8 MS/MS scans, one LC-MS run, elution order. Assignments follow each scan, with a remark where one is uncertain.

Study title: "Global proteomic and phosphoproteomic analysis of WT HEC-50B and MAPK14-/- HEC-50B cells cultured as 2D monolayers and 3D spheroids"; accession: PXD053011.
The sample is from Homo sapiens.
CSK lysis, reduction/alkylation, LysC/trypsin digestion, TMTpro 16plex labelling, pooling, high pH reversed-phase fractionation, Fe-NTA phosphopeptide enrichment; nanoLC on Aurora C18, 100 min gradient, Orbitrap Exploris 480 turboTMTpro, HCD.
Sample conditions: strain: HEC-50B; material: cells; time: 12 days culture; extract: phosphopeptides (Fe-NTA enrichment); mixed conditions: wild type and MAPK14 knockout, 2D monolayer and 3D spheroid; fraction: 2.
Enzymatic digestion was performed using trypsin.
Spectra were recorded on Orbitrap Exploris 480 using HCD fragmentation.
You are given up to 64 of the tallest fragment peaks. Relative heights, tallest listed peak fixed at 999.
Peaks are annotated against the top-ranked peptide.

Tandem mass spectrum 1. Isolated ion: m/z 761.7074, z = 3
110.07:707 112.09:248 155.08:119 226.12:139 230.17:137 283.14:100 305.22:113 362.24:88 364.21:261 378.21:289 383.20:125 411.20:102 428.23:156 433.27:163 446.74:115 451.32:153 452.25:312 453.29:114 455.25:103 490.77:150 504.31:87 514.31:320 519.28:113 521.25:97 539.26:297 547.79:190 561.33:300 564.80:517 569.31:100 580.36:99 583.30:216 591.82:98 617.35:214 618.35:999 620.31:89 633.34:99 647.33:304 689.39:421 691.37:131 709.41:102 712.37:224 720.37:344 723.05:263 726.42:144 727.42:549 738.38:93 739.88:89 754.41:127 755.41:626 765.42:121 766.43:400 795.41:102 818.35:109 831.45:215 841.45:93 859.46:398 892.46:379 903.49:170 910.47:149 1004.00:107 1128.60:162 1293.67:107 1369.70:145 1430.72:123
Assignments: 618.35 b5 | 110.07 imm(H) | 564.80 y7++ | 689.39 b6 | 766.43 y4 | 859.46 b8-H3PO4 | 452.25 y5++ | 561.33 b4 | 903.49 y5 | 433.27 b2 | 1128.60 y7 | 451.32 y1 | 305.22 whole tag | 709.41 y3 | 580.36 y2 | 362.24 b1 | 504.31 b3
Rank 1: [+304.2071]-GAAGGAST[+79.9663]PTPQHGEEK[+304.2071] (low); alternatively [+304.2071]-GAAGGASTPT[+79.9663]PQHGEEK[+304.2071] (very low); alternatively [+304.2071]-GAAGGAS[+79.9663]TPTPQHGEEK[+304.2071] (very low)
From protein: Leucine zipper putative tumor suppressor 3 (LZTS3, O60299)

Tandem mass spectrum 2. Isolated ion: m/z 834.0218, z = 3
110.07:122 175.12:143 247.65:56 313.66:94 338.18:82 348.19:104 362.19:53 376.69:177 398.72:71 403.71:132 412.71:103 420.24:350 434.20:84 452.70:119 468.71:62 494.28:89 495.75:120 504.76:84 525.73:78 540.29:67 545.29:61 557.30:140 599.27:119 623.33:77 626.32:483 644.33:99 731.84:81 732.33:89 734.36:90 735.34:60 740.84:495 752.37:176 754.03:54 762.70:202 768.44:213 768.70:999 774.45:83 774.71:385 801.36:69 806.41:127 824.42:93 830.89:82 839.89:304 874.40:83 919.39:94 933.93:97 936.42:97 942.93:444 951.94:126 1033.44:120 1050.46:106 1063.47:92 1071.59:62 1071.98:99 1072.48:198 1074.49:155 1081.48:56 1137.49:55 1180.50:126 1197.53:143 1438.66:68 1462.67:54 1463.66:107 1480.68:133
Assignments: 740.84 y12-H3PO4++ | 626.32 b3-H3PO4 | 420.24 b1 | 839.89 y14-H3PO4++ | 376.69 y5++ | 752.37 y5 | 175.12 y1 | 1197.53 y9-H3PO4 | 557.30 b2 | 1480.68 y12-H3PO4 | 110.07 imm(H) | 599.27 y9-H3PO4++ | 452.70 b5-H2O++ | 1050.46 y8-H3PO4 | 412.71 b5-H3PO4++ | 936.42 y7-H3PO4 | 313.66 b3-H3PO4++ | 824.42 b5-H3PO4 | 734.36 y5-H2O | 494.28 y3 | 504.76 b7-H3PO4++ | 434.20 y6++ | 338.18 y2 | 525.73 y8-H3PO4++ | 623.33 y4 | 801.36 parent-H3PO4+++ | 468.71 y7-H3PO4++ | 735.34 y5-NH3 | 247.65 y3++ | 362.19 b4-H3PO4++
Rank 1: [+304.2071]-DHS[+79.9663]PTPSVFNS[+79.9663]DEERYR (high); alternatively [+304.2071]-DHSPT[+79.9663]PSVFNS[+79.9663]DEERYR (very low)
Matched intensity: 46%
From protein: Pre-mRNA 3'-end-processing factor FIP1 (FIP1L1, Q6UN15)

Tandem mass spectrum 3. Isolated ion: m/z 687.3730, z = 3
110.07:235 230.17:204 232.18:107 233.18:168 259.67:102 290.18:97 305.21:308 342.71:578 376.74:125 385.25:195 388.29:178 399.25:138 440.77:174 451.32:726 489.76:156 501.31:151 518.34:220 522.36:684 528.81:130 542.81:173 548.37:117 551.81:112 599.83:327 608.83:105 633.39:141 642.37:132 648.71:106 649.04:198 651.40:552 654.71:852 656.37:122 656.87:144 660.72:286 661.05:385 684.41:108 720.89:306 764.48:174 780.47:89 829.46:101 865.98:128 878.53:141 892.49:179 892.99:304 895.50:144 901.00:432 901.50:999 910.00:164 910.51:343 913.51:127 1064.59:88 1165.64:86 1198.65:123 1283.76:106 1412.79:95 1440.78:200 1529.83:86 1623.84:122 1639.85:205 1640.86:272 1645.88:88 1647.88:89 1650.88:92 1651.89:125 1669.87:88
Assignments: 654.71 parent-H3PO4+++ | 451.32 y1 | 522.36 y2 | 342.71 b4-H3PO4++ | 651.40 y3 | 599.83 b9-H3PO4++ | 305.21 whole tag | 720.89 b11-H3PO4++ | 518.34 b2 | 1440.78 b11-H3PO4 | 764.48 y4 | 542.81 b8-H3PO4++ | 489.76 b6-H2O++ | 501.31 b2-NH3 | 656.87 b10-H3PO4++ isotope | 633.39 y3-H2O | 878.53 y5 | 399.25 b5-H3PO4++ | 1198.65 b9-H3PO4 | 656.37 b10-H3PO4++ | 684.41 b4-H3PO4 | 259.67 b2++ | 1064.59 y7 | 1165.64 y8
Rank 1: [+304.2071]-GRPS[+79.9663]LTGENLEAK[+304.2071] (very high)
Matched intensity: 47%
From protein: Uncharacterized protein KIAA1671 (KIAA1671, Q9BY89)

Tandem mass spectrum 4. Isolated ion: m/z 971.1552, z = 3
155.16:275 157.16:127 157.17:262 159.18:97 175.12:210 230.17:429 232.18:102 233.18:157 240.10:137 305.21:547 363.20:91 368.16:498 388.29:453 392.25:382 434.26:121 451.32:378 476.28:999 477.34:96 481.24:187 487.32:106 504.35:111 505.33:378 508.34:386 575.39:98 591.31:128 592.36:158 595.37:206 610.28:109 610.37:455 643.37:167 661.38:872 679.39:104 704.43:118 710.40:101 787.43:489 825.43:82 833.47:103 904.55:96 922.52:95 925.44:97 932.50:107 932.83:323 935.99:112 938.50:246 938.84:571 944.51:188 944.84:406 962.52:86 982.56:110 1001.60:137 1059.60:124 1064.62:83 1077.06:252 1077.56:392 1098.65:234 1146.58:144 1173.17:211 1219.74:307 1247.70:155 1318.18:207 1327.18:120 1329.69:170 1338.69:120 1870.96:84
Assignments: 476.28 y4 | 661.38 b4-H3PO4 | 938.84 parent-H3PO4+++ isotope | 305.21 whole tag | 787.43 y7 | 610.37 y8++ | 1077.56 y17++ isotope | 392.25 b1 | 505.33 b2 | 1219.74 y8 | 1077.06 y17++ | 938.50 parent-H3PO4+++ | 175.12 y1 | 592.36 b3 | 591.31 y5 | 487.32 b2-H2O | 925.44 b6-H2O | 477.34 a2 | 363.20 y3
Rank 1: [+304.2071]-SISS[+79.9663]PSVSSETMDK[+304.2071]PVDLSTR (high)
Matched intensity: 45%
From protein: E3 SUMO-protein ligase RanBP2 (RANBP2, P49792)

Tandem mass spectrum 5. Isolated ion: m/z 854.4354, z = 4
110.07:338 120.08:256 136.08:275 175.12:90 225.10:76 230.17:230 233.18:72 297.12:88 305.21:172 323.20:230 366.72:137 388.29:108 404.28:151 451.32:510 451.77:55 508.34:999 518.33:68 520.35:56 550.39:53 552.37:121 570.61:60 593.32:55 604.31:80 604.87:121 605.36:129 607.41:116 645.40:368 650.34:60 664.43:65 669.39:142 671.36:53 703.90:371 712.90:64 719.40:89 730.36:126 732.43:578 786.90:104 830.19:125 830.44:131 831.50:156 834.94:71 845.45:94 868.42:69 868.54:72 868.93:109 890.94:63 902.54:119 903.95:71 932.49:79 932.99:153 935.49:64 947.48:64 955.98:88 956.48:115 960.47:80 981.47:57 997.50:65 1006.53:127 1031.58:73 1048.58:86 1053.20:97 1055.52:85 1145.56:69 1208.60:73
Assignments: 508.34 y2 | 732.43 y4 | 451.32 y1 | 703.90 b8-H3PO4++ | 645.40 y3 | 110.07 imm(H) | 120.08 imm(F) | 323.20 y3++ | 305.21 whole tag | 831.50 y5 | 932.99 b13-H3PO4++ isotope | 404.28 b1 | 669.39 b7++ | 366.72 y4++ | 605.36 b3 | 604.87 b6++ | 902.54 y6 | 956.48 y15++ isotope | 719.40 b4 | 955.98 y15++ | 932.49 b13-H3PO4++ | 225.10 SH internal | 1031.58 y7 | 518.33 b2 | 947.48 y15-NH3++ | 981.47 b13++ | 451.77 y6++
Rank 1: [+304.2071]-VNSNGK[+304.2071]ES[+79.9663]PGSSEFFQEAVSHGK[+304.2071] (high)
Matched intensity: 62%
From protein: Mesoderm induction early response protein 1 (MIER1, Q8N108)

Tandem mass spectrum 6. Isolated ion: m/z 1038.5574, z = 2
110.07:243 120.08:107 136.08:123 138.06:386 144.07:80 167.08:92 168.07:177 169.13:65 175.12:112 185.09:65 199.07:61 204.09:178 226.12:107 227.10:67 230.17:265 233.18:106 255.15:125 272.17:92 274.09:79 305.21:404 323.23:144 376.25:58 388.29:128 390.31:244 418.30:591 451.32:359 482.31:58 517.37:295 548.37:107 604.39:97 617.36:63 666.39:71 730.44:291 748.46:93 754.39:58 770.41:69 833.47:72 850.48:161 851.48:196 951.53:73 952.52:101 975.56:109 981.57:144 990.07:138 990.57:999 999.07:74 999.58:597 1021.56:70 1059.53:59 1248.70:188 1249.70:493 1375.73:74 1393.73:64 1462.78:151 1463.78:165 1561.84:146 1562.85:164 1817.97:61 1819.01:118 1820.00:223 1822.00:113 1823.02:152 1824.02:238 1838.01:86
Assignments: 418.30 b1 | 305.21 whole tag | 517.37 b2 | 730.44 b5-H3PO4 | 390.31 a1 | 1248.70 y12 | 850.48 y8 | 255.15 y2-NH3 | 175.12 y1 | 604.39 b3 | 272.17 y2 | 951.53 y9 | 666.39 y6 | 482.31 y4
Rank 1: [+304.2071]-IVSGS[+79.9663]PISTPSPSPLPR (high); alternatively [+304.2071]-IVSGSPIS[+79.9663]TPSPSPLPR (very low)
Matched intensity: 26%
From protein: YEATS domain-containing protein 2 (YEATS2, Q9ULM3)

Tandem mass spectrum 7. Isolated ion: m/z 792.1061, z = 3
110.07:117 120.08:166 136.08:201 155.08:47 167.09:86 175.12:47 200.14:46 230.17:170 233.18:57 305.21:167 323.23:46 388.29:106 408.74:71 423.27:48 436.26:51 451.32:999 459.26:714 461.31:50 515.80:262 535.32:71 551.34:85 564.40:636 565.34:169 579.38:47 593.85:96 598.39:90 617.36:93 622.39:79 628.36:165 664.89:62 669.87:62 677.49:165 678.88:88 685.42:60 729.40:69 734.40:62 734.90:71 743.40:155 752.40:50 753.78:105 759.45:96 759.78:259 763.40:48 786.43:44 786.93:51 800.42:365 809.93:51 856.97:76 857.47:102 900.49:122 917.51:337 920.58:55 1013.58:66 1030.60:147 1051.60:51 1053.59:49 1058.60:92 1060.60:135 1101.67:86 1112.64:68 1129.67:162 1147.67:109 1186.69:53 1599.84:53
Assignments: 451.32 y1 | 459.26 b5++ | 564.40 y2 | 800.42 b12-H3PO4++ | 917.51 b5 | 515.80 b6++ | 565.34 b7++ | 305.21 whole tag | 677.49 y3 | 628.36 b9-H3PO4++ | 1129.67 b7 | 743.40 b11-H3PO4++ | 1030.60 b6 | 900.49 b5-NH3 | 1147.67 y8-H3PO4 | 857.47 b13-H3PO4++ isotope | 593.85 b8++ | 759.45 parent-H3PO4+++ | 678.88 b10-H3PO4++ | 1101.67 a7 | 856.97 b13-H3PO4++ | 729.40 y10++ | 1112.64 b7-NH3 | 1013.58 b6-NH3 | 920.58 y5 | 1599.84 b12-H3PO4 | 1186.69 b8 | 461.31 b1 | 786.43 parent-NH3+++
Rank 1: [+304.2071]-RLNNDLVGS[+79.9663]TENLLK[+304.2071] (high); alternatively [+304.2071]-RLNNDLVGST[+79.9663]ENLLK[+304.2071] (very low)
Matched intensity: 66%
From protein: Macoilin (MACO1, Q8N5G2)

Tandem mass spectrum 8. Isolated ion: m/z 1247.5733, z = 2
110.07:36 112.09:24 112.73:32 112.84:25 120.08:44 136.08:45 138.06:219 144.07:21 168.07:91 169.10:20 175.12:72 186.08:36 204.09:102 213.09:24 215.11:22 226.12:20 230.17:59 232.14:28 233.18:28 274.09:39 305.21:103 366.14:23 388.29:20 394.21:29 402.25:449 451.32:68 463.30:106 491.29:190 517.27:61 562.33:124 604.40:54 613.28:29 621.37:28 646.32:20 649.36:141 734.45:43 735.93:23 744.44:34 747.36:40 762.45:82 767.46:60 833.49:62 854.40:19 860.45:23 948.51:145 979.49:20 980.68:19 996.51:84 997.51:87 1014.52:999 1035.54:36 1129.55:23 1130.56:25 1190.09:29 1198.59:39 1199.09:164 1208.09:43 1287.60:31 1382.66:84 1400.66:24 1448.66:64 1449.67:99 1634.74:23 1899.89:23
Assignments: 1014.52 y10 | 402.25 y4 | 491.29 b1 | 948.51 b6 | 649.36 b3 | 562.33 b2 | 463.30 a1 | 305.21 whole tag | 1449.67 y14-H3PO4 isotope | 997.51 y10-H2O isotope | 996.51 y10-H2O | 1382.66 b10-H3PO4 | 762.45 b4 | 175.12 y1 | 1448.66 y14-H3PO4 | 833.49 b5 | 517.27 y5 | 136.08 imm(Y) | 734.45 a4 | 747.36 y7 | 1035.54 b7 | 744.44 b4-H2O | 613.28 PGLTED internal | 232.14 y2 | 621.37 a3 | 1130.56 y11 isotope | 112.09 imm(R-NH3) | 213.09 DP internal | 860.45 y8 | 1129.55 y11 | 215.11 y2-NH3 | 646.32 y6
Rank 1: [+304.2071]-WASLADSYS[+79.9663]DPGLTEDGLGR (very high)
Matched intensity: 70%
From protein: Centrosomal protein of 170 kDa protein B (CEP170B, Q9Y4F5)